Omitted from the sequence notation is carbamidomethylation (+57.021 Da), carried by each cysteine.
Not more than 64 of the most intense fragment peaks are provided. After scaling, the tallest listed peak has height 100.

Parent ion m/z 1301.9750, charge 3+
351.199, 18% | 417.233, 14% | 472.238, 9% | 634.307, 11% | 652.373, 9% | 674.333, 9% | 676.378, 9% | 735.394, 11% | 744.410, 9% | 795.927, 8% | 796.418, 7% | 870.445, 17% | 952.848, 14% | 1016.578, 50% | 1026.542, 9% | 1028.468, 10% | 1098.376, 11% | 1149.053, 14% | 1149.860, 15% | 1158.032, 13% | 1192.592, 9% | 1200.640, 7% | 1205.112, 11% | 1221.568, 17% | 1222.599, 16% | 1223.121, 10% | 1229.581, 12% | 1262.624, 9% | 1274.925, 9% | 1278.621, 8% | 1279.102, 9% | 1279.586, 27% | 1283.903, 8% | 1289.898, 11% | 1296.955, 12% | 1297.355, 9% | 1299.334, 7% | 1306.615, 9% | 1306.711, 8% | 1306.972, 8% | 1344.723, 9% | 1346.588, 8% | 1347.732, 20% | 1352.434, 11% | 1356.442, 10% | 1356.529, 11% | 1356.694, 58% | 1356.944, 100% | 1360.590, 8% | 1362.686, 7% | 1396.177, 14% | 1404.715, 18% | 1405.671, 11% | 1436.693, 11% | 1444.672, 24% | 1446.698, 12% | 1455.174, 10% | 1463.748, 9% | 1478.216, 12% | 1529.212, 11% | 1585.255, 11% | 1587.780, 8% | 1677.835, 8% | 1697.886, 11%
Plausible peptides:
1. YLNQDYAALRDECLEAGALFQDPSFPALPSSLGFK (prob. 60%)
Observed mass: 3902.903 Da
Annotated peaks:
* 351.20 = y3
* 735.39 = y7
* 1016.58 = y10
* 1347.73 = y13
* 795.93 = y15^2+
* 1221.57 = b21^2+
* 1279.10 = b22^2+
* 1444.67 = b25^2+
* 1585.26 = b28^2+
* 1306.62 = b11-17
* 1149.05 = b20-17^2+

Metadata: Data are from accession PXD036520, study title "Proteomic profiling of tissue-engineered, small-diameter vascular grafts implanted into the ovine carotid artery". This sample is of Ovis aries origin. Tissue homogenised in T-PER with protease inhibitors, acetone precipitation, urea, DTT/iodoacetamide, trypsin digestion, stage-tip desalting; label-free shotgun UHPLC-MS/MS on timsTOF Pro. Digestion protease: trypsin. Instrument: timsTOF Pro.